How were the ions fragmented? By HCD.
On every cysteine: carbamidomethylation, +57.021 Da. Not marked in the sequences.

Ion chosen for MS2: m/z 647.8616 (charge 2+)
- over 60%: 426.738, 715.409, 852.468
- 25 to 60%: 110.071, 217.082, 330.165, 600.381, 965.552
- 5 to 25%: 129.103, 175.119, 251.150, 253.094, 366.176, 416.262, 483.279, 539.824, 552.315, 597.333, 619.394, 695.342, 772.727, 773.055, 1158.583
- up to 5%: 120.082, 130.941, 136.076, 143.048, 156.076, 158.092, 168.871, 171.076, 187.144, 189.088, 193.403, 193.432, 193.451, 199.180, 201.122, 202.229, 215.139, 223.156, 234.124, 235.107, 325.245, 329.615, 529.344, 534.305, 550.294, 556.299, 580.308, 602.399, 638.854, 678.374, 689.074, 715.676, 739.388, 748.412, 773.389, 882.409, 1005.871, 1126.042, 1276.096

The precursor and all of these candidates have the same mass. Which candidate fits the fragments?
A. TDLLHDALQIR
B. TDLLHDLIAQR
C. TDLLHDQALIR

Option A: TDLLHDALQIR. How many b and y ions match? 15 for A, 13 for B and 13 for C.

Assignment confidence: 99%
What each peak is: y1 (175.12); y3 (416.26); y4 (529.34); y5 (600.38); y6 (715.41); y7 (852.47); y7^2+ (426.74); y8 (965.55); y8^2+ (483.28); y9^2+ (539.82); y10^2+ (597.33); b2 (217.08); b3 (330.17); b5 (580.31); b6 (695.34); y1-NH3 (158.09); a2 (189.09); a5 (552.32); parent-H2O^2+ (638.85); int LH-CO (223.16); int LH (251.15); int HD (253.09); int LHD (366.18); immonium H (110.07)